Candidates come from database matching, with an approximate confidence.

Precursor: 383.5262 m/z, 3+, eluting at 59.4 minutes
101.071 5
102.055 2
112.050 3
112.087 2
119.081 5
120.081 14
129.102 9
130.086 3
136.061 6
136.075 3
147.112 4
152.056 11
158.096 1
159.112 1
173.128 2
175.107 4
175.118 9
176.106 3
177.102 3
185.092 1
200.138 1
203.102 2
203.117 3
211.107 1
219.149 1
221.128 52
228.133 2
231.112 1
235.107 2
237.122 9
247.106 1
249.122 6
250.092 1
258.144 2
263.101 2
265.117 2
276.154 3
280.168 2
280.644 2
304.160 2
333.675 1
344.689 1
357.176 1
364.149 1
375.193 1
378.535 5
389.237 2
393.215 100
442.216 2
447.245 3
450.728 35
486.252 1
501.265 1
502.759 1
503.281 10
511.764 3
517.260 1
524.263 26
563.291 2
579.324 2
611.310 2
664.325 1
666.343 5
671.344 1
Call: TFDPERVER
Assignment confidence: 99%
Modifications: none | Monoisotopic mass: 1147.5622 Da | Precursor mass error: -4.7 ppm | Intensity explained: 66% | Bonds covered: 7 of 8 | Source protein: Msx2-interacting protein (SPEN, Q96T58) | Residues: 796-804 | Organism: Homo sapiens | Observed mass: 1147.557 Da | Residues whose order the peaks leave open: R6-V7
Labelled peaks: 175.118 -> y(1)+ | 304.160 -> y(2)+ | 280.168 -> y(4)++ | 344.689 -> y(5)++ | 393.215 -> y(6)++ | 450.728 -> y(7)++ | 524.263 -> y(8)++ | 249.122 -> b(2)+ | 364.149 -> b(3)+ | 671.344 -> y(5)-NH3+ | 442.216 -> y(7)-NH3++ | 231.112 -> b(2)-H2O+ | 221.128 -> a(2)+ | 235.107 -> int(FD-CO) | 263.101 -> int(FD) | 611.310 -> int(PERVE) | 102.055 -> immonium E | 112.087 -> immonium R-NH3 | 120.081 -> immonium F

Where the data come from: The biological source of the sample is Homo sapiens. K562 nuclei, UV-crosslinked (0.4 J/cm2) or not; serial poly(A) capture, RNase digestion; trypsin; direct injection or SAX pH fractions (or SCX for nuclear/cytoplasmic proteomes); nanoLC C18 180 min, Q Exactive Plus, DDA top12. Proteins were cut into peptides with trypsin. Spectra were acquired by HCD fragmentation.